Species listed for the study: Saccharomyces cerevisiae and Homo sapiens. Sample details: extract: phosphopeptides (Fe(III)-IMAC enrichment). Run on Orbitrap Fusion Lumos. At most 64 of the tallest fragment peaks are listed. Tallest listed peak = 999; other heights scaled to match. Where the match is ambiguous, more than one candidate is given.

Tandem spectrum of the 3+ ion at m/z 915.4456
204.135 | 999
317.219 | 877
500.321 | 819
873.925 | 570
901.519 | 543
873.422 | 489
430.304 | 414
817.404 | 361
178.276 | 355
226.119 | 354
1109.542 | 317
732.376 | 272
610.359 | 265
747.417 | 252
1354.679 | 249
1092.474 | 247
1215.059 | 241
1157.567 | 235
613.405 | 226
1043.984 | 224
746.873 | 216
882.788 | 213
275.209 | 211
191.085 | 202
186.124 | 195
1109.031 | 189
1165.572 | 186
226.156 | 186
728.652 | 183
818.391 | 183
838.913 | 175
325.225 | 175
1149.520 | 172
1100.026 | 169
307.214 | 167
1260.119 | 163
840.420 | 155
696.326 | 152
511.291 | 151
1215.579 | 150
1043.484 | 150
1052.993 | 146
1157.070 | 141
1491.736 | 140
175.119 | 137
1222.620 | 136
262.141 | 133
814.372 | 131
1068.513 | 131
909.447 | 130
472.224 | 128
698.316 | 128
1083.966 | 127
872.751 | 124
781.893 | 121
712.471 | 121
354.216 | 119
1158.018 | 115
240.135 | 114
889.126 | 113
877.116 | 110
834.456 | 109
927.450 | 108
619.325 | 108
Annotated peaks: {"204.135": "y(2) +GK", "317.219": "y(3) +I", "430.304": "y(4) +I", "901.519": "y(8)", "1068.513": "y(9) +S(ph)", "818.391": "y(15)^2", "872.751": "y(24)^3", "226.156": "b(2) +KP", "325.225": "b(3) +V", "511.291": "b(5) +GE", "610.359": "b(6) +V", "747.417": "b(7) +H", "834.456": "b(8) +S", "1354.679": "b(13)", "1491.736": "b(14) +H", "781.893": "b(15)^2 +A", "838.913": "b(16)^2 +N", "1158.018": "b(21)^2", "186.124": "y(2)-H2O", "307.214": "b(3)-H2O", "873.422": "b(17)-H3PO4^2", "1092.474": "b(20)-H2O^2", "1109.031": "b(21)-H3PO4^2", "1149.520": "b(21)-NH3^2", "882.788": "parent-H3PO4^3", "909.447": "parent-H2O^3", "472.224": "internal PC(cam)TI", "619.325": "internal PVGEVH", "873.925": "b(17)-H3PO4^2 M+1", "1109.542": "b(21)-H3PO4^2 M+1"}
Candidates:
* KPVGEVHSQFSTGHANS(ph)PC(cam)TIIIGK [very strong, 99%]
Bonds covered: 16 of 24
Measured neutral mass: 2743.315 Da
Order taken from the database: G4-E5, Q9-F10, S11-G13, P18-I21, G24-K25